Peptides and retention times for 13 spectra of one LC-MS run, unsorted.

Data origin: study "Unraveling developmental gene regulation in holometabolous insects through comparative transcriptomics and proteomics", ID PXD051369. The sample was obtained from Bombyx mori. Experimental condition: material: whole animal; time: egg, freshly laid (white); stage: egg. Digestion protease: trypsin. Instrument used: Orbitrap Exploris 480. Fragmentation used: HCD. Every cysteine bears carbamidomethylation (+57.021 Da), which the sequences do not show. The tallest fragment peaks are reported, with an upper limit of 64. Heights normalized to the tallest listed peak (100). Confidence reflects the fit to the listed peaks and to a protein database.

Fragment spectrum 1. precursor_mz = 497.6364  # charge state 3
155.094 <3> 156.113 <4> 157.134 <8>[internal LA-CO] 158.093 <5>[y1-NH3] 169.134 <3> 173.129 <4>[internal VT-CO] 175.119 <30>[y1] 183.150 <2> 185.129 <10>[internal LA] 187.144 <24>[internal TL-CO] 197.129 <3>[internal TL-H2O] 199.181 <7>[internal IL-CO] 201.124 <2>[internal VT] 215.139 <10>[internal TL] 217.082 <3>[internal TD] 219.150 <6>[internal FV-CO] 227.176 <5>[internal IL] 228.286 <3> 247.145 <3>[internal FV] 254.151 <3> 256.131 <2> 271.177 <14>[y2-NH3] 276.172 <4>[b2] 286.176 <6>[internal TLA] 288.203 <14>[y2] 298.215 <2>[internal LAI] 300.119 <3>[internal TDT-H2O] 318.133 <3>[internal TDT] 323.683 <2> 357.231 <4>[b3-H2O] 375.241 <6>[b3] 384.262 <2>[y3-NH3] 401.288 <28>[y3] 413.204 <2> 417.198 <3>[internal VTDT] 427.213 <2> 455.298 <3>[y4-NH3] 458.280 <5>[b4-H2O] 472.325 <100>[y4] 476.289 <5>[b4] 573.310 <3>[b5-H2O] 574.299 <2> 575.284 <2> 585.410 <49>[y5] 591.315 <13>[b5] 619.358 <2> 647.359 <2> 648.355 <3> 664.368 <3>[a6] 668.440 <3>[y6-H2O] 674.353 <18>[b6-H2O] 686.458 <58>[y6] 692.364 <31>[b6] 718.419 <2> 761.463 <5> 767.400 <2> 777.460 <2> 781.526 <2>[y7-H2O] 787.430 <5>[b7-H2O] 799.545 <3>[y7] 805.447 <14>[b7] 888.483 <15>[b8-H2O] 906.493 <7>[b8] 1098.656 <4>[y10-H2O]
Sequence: KFVTDTLTLAILR
Probability correct: 99%
tR = 104.1 min

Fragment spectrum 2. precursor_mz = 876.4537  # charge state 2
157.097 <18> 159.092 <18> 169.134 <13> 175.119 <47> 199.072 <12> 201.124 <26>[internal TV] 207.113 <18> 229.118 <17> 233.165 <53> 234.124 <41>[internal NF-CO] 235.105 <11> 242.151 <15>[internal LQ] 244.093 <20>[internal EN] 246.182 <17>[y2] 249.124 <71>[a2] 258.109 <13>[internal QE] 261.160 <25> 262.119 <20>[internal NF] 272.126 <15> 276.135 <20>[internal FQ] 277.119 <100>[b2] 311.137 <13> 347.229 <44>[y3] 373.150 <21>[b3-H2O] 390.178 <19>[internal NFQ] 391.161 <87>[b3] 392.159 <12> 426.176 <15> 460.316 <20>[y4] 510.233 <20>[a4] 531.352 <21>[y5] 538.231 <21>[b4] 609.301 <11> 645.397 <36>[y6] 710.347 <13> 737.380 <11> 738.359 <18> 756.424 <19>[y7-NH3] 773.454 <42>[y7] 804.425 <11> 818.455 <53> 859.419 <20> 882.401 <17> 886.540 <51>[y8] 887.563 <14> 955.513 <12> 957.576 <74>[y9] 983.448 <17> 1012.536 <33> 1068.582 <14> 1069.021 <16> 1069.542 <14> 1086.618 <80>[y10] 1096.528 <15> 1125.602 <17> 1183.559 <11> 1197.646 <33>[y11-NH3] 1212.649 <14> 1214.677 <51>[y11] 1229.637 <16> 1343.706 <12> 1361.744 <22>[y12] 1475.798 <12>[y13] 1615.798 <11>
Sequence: FENFQEALQNALTVK
Probability correct: 99%
tR = 109.9 min

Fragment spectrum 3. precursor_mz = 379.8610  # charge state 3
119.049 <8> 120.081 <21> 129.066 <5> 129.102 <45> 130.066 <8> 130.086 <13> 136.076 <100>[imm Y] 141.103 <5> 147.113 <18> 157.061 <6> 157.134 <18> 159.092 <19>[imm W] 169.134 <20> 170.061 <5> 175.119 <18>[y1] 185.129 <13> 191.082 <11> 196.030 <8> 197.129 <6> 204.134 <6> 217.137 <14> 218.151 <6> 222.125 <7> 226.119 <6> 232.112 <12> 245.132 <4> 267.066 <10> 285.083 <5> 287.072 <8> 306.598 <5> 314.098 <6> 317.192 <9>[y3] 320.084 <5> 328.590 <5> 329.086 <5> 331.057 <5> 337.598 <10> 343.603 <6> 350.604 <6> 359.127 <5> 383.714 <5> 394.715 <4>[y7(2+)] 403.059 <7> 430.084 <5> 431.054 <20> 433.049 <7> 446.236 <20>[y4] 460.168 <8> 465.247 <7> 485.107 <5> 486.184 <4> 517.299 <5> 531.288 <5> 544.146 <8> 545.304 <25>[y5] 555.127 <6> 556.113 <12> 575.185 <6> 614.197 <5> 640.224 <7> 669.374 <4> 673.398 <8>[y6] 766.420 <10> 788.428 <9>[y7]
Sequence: YWDKVEAAR
Probability correct: 99%
tR = 43.2 min

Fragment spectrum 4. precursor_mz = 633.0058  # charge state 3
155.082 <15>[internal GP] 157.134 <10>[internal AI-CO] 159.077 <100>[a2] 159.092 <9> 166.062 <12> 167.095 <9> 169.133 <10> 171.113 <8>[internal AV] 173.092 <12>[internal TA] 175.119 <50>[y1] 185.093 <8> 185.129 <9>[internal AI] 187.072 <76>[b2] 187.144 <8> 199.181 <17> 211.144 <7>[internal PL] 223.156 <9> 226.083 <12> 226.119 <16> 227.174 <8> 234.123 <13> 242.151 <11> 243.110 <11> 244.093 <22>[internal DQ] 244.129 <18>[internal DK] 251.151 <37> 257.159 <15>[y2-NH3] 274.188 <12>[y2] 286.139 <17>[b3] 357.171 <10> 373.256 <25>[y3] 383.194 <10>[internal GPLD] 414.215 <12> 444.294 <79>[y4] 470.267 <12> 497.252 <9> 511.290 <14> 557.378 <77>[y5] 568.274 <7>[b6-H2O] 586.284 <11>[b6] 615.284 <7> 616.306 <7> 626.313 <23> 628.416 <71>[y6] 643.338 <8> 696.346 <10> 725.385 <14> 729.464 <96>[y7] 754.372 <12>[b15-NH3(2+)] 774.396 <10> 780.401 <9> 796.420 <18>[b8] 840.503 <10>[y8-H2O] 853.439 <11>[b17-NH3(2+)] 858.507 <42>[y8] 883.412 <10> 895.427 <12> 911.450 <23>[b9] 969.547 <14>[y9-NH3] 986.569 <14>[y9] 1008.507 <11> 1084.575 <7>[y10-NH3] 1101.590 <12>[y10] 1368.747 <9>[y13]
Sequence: DAVDKGPLDQETAIAVVR
Probability correct: 99%
tR = 80.8 min

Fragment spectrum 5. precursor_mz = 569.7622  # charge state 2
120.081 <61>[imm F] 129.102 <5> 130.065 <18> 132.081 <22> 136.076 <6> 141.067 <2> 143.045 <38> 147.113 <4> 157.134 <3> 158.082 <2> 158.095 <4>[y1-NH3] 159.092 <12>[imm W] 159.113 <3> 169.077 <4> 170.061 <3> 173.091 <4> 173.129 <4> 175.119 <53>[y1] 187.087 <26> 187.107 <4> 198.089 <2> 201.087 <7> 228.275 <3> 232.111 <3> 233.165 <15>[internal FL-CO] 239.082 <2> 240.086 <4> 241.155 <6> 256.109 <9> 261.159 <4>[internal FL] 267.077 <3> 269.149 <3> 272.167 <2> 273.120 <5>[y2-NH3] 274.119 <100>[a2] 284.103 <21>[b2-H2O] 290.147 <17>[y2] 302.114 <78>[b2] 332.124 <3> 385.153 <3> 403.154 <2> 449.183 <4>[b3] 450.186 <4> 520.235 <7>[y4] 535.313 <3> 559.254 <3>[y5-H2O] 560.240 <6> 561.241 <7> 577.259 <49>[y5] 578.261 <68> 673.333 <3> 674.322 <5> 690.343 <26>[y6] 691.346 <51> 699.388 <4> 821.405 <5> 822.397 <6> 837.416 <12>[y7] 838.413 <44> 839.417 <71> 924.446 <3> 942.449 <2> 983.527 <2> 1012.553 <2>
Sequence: DWFLGTEDR
Probability correct: 99%
tR = 88.8 min

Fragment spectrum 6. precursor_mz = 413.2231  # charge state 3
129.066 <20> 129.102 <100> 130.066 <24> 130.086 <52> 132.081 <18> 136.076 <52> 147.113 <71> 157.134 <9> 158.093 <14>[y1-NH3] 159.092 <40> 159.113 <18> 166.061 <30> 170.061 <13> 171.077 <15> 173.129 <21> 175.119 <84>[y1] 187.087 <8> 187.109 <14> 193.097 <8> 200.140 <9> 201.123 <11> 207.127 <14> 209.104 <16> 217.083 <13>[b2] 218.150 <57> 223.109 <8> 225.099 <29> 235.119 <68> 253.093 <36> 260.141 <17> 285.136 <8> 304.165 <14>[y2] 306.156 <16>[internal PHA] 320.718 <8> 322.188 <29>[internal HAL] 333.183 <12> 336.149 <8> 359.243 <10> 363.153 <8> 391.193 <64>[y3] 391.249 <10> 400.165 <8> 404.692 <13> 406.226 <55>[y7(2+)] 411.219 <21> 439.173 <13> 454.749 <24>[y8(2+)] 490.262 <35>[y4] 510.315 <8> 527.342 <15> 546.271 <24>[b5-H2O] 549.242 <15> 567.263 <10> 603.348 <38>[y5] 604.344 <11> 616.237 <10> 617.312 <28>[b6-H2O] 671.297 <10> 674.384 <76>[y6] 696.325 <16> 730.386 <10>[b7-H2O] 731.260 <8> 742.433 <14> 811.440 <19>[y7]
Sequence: ESLPHALVSER
Probability correct: 99%
tR = 55.5 min

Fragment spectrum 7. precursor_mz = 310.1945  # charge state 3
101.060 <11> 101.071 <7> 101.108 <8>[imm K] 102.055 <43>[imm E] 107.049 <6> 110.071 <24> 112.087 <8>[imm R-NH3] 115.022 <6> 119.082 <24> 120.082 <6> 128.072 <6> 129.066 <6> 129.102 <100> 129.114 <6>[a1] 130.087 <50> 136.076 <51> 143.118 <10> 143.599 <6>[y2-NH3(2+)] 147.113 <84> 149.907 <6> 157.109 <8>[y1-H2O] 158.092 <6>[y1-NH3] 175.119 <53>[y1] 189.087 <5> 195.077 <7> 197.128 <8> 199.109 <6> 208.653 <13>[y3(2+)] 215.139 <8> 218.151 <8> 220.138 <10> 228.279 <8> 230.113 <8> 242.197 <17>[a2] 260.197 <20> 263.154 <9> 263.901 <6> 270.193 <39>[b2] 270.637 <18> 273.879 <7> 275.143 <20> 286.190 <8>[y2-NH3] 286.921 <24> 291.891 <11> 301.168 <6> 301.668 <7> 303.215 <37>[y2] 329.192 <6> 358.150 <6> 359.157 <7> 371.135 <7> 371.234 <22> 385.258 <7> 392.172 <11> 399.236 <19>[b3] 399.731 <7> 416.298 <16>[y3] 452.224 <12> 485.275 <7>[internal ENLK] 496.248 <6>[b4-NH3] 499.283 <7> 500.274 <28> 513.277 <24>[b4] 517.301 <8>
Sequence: RIENLKR
Probability correct: 95%
tR = 18.6 min

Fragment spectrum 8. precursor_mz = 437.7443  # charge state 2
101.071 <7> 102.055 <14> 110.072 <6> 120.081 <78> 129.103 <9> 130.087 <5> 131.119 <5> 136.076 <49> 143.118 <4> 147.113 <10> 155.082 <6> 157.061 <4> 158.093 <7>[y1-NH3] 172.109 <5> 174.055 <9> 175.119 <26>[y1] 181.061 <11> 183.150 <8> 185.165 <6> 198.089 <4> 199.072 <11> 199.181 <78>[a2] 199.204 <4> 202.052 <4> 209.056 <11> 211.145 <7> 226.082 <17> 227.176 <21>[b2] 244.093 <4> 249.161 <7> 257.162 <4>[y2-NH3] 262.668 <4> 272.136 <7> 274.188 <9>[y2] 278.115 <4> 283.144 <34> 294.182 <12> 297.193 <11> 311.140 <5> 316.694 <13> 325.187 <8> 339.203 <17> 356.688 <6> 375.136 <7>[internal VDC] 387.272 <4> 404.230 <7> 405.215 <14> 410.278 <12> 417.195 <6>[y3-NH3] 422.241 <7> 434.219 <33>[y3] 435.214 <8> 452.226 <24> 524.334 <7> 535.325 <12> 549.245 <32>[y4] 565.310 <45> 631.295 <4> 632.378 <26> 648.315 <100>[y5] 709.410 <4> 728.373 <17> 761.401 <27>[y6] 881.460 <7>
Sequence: LLVDCVR
Probability correct: 99%
tR = 59.2 min

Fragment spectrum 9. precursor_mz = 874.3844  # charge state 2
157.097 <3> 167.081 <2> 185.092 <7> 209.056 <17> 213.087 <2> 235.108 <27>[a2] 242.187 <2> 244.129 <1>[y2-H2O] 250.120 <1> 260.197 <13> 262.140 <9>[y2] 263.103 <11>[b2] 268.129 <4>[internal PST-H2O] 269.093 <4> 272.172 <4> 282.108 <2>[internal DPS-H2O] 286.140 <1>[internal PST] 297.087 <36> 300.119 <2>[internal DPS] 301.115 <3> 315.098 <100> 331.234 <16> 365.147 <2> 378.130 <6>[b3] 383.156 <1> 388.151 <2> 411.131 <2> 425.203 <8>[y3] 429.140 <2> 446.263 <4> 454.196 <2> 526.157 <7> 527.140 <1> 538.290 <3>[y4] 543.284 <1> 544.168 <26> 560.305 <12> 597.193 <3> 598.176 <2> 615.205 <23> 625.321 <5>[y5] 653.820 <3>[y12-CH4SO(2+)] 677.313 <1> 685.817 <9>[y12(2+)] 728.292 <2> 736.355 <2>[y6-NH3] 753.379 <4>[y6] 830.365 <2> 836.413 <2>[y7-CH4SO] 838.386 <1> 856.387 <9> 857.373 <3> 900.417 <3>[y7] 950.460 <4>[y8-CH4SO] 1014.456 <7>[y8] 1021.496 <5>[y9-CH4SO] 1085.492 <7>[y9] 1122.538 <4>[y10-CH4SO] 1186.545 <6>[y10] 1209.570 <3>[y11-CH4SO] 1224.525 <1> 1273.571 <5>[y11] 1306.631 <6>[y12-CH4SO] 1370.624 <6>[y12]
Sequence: DFDPSTANM(+15.99)QSLYDK
Probability correct: 90%
tR = 64.9 min

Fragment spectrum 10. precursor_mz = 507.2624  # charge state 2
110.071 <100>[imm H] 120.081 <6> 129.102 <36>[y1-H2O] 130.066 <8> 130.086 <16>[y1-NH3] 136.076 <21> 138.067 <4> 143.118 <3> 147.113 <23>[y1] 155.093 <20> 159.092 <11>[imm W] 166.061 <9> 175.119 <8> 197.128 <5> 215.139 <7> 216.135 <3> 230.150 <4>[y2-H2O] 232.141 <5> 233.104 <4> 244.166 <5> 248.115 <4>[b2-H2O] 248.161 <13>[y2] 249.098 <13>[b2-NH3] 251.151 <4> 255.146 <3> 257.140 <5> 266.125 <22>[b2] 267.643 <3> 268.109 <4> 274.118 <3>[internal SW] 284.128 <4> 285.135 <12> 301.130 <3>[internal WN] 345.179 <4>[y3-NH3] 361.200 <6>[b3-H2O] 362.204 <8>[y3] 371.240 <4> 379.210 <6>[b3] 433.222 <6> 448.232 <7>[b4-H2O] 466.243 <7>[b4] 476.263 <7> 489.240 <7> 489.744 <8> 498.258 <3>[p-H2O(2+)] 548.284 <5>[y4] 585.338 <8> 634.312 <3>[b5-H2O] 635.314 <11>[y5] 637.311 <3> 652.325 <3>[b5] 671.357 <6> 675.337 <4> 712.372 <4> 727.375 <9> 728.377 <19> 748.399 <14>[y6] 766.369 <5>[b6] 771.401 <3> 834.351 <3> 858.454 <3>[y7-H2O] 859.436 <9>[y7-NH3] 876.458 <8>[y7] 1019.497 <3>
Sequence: HQLSWNTK
Probability correct: 99%
tR = 38.0 min

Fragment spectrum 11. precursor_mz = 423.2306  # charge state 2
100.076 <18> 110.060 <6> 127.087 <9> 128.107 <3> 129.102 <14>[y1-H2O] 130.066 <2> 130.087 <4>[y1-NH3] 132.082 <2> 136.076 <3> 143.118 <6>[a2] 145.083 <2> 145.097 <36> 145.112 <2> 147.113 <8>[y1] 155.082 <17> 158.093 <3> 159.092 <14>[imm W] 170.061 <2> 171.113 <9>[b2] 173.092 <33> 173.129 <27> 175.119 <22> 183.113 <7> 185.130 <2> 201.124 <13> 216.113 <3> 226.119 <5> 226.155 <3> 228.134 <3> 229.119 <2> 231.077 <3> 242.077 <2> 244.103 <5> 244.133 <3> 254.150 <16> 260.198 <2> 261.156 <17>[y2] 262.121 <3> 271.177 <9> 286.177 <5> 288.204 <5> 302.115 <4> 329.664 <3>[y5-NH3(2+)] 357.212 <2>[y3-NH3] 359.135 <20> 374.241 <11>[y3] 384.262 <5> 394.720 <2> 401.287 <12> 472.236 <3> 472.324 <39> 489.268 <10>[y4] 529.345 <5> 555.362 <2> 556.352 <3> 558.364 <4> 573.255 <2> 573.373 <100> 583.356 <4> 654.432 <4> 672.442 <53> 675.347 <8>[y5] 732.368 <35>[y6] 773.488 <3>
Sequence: IGWDLNK
Probability correct: 99%
tR = 68.0 min

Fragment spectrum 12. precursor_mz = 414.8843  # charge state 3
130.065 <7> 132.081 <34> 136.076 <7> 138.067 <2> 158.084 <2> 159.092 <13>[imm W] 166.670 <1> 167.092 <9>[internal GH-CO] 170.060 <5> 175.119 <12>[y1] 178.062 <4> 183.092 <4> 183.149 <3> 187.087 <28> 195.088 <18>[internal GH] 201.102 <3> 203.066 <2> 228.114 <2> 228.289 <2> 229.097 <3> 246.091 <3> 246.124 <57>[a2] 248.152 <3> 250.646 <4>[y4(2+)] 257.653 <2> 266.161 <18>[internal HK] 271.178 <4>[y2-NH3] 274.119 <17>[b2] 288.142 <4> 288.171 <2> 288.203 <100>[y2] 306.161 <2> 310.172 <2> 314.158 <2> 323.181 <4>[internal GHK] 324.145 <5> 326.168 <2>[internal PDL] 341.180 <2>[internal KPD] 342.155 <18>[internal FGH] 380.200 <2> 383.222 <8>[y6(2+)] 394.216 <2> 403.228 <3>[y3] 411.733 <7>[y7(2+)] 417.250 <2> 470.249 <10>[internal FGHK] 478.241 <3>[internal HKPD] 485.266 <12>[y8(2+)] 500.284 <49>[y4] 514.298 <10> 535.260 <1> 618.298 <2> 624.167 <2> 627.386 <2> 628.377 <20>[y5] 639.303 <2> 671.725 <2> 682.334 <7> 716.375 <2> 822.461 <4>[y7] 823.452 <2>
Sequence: SWFGHKPDLR
Probability correct: 99%
tR = 52.3 min

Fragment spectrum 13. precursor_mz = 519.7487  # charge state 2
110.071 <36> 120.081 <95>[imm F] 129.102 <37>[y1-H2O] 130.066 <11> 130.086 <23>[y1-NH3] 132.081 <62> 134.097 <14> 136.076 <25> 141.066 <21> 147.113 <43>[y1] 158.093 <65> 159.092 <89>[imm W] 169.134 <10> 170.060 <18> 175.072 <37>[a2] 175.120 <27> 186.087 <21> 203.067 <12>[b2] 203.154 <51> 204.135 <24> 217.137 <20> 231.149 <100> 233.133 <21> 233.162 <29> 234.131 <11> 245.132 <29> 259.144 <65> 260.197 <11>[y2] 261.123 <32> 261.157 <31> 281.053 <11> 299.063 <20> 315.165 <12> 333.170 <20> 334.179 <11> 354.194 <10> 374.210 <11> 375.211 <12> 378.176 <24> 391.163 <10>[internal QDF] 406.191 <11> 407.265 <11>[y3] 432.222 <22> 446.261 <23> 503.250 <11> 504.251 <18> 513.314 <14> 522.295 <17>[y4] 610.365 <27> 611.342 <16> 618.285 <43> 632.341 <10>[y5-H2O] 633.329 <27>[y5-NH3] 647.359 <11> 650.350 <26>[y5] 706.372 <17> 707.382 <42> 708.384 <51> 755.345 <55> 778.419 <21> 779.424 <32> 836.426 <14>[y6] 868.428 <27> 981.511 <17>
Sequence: DSWQDFLK
Probability correct: 99%
Further peaks fit a co-eluting peptide: NAFLMLLHADQER/3 at m/z 519.93, with y1 175.120, b2 186.087, y3 432.222, y5 618.285, y6 755.345, y7 868.428, y8 981.511
tR = 96.6 min